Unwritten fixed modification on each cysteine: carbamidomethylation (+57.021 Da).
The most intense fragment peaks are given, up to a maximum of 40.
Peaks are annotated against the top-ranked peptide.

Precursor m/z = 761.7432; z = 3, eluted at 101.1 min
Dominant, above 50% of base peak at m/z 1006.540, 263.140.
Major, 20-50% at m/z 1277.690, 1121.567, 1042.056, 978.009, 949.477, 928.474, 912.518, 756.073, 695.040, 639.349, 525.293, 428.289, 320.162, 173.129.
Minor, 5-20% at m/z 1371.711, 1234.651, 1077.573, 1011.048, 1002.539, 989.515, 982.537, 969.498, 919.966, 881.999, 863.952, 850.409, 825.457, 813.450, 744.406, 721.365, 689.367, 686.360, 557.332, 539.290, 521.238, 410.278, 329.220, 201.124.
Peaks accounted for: 263.140 = y2 | 320.162 = y3 | 521.238 = y5 | 1006.540 = y9 | 1121.567 = y10 | 1234.651 = y11 | 1371.711 = y12 | 686.360 = y12²⁺ | 863.952 = y16²⁺ | 928.474 = y17²⁺ | 978.009 = y18²⁺ | 1042.056 = y19²⁺ | 695.040 = y19³⁺ | 201.124 = b2 | 329.220 = b3 | 428.289 = b4 | 557.332 = b5 | 813.450 = b8 | 912.518 = b9 | 525.293 = b10²⁺ | 1277.690 = b12 | 639.349 = b12²⁺ | 825.457 = b15²⁺ | 881.999 = b16²⁺ | 982.537 = b18²⁺ | 1011.048 = b19²⁺ | 989.515 = y9-NH3 | 919.966 = y17-NH3²⁺ | 969.498 = y18-NH3²⁺ | 410.278 = b4-H2O | 1002.539 = b19-NH3²⁺ | 173.129 = a2 | 756.073 = prec-NH3³⁺
Peptide: SLKVEAANVHIDPKFISNGPF (99%)
Calculated monoisotopic mass: 2282.2059 Da
Precursor mass error: +0.8 ppm
Intensity explained: 88%
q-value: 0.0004
Protein: Cadherin-11 (CDH11, P55287)
Species: Homo sapiens
Observed mass: 2282.208 Da
Residues whose order the peaks leave open: S1-L2, A6-N8, P13-F15, S17-N18, P20-F21

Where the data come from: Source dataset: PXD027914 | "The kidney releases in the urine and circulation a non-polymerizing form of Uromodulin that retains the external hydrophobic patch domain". This one is from Homo sapiens. The sample: method: Orbitrap Fusion Lumos, chymotrypsin digest, EThcD. Protease for the digest: chymotrypsin. Fragmentation: HCD.